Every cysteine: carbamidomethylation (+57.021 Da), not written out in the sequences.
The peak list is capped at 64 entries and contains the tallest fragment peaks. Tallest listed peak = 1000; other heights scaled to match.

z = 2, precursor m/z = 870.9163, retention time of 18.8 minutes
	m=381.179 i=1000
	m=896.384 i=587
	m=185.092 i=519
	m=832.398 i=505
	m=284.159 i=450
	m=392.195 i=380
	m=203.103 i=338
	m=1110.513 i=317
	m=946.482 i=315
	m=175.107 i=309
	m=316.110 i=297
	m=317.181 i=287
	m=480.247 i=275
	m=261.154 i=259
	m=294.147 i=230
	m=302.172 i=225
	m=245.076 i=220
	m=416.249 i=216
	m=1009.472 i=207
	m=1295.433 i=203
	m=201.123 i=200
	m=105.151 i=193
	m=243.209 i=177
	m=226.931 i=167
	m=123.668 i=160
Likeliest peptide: TTVTNNTICGQAVSM(ox)K - 0.99
Modifications: oxidation on M15
Theoretical neutral mass: 1739.8182 Da
Precursor mass error: -0.1 ppm
Bonds covered: 8 of 15
Observed mass: 1739.818 Da
Specificity: one end was not made by the enzyme
Stretches of unproven order: T4-N6, C9-A12, M15-K16
Fragment ions:
	m=381.179 i=1000 <y3>
	m=896.384 i=587 <y8>
	m=185.092 i=519 <b2-H2O>
	m=832.398 i=505 <y8-CH4SO>
	m=284.159 i=450 <b3-H2O>
	m=392.195 i=380 <unassigned>
	m=203.103 i=338 <b2>
	m=1110.513 i=317 <y10>
	m=946.482 i=315 <unassigned>
	m=175.107 i=309 <a2>
	m=316.110 i=297 <unassigned>
	m=317.181 i=287 <y3-CH4SO>
	m=480.247 i=275 <y4>
	m=261.154 i=259 <unassigned>
	m=294.147 i=230 <y2>
	m=302.172 i=225 <b3>
	m=245.076 i=220 <unassigned>
	m=416.249 i=216 <y4-CH4SO>
	m=1009.472 i=207 <y9>
	m=1295.433 i=203 <unassigned>
	m=201.123 i=200 <internal TV>
	m=105.151 i=193 <unassigned>
	m=243.209 i=177 <unassigned>
	m=226.931 i=167 <unassigned>
	m=123.668 i=160 <unassigned>

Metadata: Peptides were generated by digestion with trypsin. Run on Q Exactive HF, fragmented with HCD.